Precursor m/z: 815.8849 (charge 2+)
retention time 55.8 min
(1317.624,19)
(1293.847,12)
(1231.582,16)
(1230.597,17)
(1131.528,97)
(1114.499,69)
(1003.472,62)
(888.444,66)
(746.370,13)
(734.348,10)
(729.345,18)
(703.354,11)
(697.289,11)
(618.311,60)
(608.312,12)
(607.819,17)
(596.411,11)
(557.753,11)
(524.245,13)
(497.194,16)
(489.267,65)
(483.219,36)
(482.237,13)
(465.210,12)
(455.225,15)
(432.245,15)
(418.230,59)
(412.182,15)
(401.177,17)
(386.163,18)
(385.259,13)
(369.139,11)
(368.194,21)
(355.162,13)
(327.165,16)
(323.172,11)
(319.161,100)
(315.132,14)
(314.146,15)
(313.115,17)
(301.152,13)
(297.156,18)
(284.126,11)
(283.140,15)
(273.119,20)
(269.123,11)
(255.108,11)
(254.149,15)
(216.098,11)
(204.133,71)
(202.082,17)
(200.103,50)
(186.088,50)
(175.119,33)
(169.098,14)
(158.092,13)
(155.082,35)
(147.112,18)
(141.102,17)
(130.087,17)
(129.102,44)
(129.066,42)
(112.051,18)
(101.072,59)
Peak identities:
* 147.112 = y1 +K
* 319.161 = y2 +D(+57.02)
* 418.230 = y3 +V
* 489.267 = y4 +A
* 618.311 = y5 +E
* 746.370 = y6 +Q
* 888.444 = y8 +AA
* 1003.472 = y9 +D
* 1131.528 = y10 +Q
* 1230.597 = y11 +V
* 1317.624 = y12 +S
* 129.066 = b2 +GA
* 200.103 = b3 +A
* 314.146 = b4 +N
* 401.177 = b5 +S
* 129.102 = y1-H2O
* 130.087 = y1-NH3
* 301.152 = y2-H2O
* 729.345 = y6-NH3
* 1114.499 = y10-NH3
* 557.753 = y10-NH3²⁺
* 482.237 = b6-H2O
* 483.219 = b6-NH3
* 101.072 = a2
* 158.092 = internal-AN-CO
* 186.088 = internal-AN
* 202.082 = internal-NS
* 255.108 = internal-ANS-H2O
* 273.119 = internal-ANS
* 315.132 = internal-QDA
Call: GAANSVQDAAQEAVD(+57.02)K [fair]

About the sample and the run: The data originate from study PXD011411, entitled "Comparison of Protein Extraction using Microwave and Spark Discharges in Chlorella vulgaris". Material from Chlorella vulgaris was analysed. Pellets bead-homogenised in TRIS/NaCl/TCEP buffer with CHAPS rinse; acetone precipitation, TCEP reduction, iodoacetamide alkylation, trypsin digestion, C18 stage-tip desalting; nano-LC reversed-phase C18 245 min gradient on Q Exactive, DDA Top10 HCD, label-free. Conditions of this sample: material: whole cells; treatment: spark discharge; extract: pellet; time: directly processed. Proteolysis: trypsin. Acquisition details: instrument Q Exactive, fragmentation HCD.